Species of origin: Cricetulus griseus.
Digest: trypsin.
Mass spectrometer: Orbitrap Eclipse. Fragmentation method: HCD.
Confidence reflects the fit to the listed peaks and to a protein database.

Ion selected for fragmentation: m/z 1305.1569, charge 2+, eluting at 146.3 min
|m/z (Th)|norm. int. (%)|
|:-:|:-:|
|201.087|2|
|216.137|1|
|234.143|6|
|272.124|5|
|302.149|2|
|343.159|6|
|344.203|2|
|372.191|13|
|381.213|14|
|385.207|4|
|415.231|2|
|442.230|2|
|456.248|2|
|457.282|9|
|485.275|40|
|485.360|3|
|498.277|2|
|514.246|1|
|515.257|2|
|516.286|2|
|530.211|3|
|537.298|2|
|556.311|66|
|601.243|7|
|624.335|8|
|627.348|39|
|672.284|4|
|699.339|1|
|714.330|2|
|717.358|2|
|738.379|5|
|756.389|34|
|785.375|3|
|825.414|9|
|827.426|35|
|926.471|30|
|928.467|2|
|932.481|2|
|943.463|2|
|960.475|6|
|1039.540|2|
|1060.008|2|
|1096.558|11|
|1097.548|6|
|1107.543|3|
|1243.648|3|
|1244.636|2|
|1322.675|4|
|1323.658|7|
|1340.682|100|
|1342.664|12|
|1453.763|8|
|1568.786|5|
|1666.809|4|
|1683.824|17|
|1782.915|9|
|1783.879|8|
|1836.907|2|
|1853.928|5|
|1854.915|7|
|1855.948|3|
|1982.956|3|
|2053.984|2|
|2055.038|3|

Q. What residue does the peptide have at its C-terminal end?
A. It is lysine (K).

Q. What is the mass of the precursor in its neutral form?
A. (m/z − 1.00728) × 2 = 2608.299 Da.

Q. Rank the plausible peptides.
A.
#1 (-17.03)-QFLLAAEAVDDIPFGITSNSGVFSK - secure, 99%

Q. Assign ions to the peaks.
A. 201.087: internal AE, 216.137: y2-H2O, 234.143: y2, 272.124: internal AAE, 302.149: internal PFG, 343.159: internal AAEA, 372.191: b3, 381.213: y3, 385.207: internal LAAE, 415.231: internal IPFG, 457.282: a4, 485.275: b4, 537.298: y5, 556.311: b5, 624.335: y6, 627.348: b6, 738.379: y7, 756.389: b7, 825.414: y8, 827.426: b8, 926.471: y9, 1039.540: y10, 1096.558: y11, 1243.648: y12, 1322.675: y13-H2O, 1323.658: y13-NH3, 1340.682: y13, 1453.763: y14, 1568.786: y15, 1666.809: b16-NH3, 1683.824: y16, 1782.915: y17, 1836.907: y18-NH3, 1853.928: y18, 1854.915: b18-NH3, 1982.956: y19, 2053.984: y20